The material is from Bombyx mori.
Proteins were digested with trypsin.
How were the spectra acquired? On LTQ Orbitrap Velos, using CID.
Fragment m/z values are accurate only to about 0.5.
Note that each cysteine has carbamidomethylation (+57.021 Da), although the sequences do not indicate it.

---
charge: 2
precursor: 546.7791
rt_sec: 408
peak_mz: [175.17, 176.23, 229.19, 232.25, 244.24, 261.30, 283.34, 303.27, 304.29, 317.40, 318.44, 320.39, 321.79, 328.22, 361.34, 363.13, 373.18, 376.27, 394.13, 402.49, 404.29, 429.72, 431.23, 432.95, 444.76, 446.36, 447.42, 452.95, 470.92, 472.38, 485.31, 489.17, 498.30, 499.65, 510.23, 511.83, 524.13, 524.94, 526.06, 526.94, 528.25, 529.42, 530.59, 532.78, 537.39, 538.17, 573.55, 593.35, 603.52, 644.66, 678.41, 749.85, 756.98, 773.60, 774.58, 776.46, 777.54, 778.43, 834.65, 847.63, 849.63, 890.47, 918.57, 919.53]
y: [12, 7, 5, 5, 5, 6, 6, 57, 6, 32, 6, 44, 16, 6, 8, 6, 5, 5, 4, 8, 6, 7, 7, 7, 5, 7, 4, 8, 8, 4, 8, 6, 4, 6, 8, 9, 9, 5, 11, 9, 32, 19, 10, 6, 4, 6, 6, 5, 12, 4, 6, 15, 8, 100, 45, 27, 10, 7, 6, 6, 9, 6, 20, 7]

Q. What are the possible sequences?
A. YRPETEAAR - 90%

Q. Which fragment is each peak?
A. y1 at 175.17, y2-NH3 at 229.19, b2-NH3 at 303.27, y3 at 317.40, b2 at 320.39, y4 at 446.36, y7 at 773.60, y7 isotope at 774.58, b6 at 776.46, b6 isotope at 777.54, b7 at 847.63, b8 at 918.57, b8 isotope at 919.53

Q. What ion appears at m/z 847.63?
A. The m/z 847.63 peak is b7, meaning the first 7 residues (YRPETEA), charge 1+.

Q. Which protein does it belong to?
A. 60S ribosomal protein L7a (RpL7A, Q5UAT3), residues 104 to 112.